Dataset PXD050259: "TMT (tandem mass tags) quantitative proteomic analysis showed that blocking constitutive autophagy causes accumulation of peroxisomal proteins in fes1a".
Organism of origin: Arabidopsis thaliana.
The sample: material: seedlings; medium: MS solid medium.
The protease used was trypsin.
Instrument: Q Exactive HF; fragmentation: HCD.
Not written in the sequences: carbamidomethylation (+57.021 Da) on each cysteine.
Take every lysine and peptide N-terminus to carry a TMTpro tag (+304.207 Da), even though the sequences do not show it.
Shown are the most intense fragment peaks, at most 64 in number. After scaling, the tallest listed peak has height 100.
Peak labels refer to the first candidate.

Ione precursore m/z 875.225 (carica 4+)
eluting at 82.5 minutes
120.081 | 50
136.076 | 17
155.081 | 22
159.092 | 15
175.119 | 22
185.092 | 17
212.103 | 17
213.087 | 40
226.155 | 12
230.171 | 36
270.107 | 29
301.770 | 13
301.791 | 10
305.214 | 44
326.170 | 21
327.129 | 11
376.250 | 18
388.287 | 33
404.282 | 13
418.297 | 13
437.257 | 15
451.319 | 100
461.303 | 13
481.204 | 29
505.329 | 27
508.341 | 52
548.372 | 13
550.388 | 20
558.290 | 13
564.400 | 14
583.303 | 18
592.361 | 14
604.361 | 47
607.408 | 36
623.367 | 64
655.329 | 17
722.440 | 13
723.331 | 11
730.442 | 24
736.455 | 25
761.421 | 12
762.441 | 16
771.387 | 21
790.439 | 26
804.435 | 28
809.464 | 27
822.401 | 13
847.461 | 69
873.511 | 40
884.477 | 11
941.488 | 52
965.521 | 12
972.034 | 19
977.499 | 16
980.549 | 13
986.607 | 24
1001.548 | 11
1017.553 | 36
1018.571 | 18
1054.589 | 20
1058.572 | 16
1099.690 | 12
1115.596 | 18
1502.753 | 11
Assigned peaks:
mz,ion
451.319,y1 +K
508.341,y2 +G
623.367,y3 +D
722.440,y4 +V
809.464,y5 +S
583.303,b2 +YD
771.387,b4 +ST
884.477,b5 +L
941.488,b6 +G
1054.589,b7 +I
1502.753,b11
1017.553,b13²⁺ +VK
120.081,Imm-F
136.076,Imm-Y
305.214,intact tag
Plausible peptides:
  YDSTLGIFDADVKPSGETAISVDGK (confident)
Chemical formula: C137[13C]21H252N30[15N]6O51; Calculated mass: 3496.8759 Da; Cleavages seen: 12 of 24; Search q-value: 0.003; Precursor neutral mass: 3496.871 Da; Residues whose order the peaks leave open: Y1-D2, S3-T4, F8-D11, V12-K13, P14-I20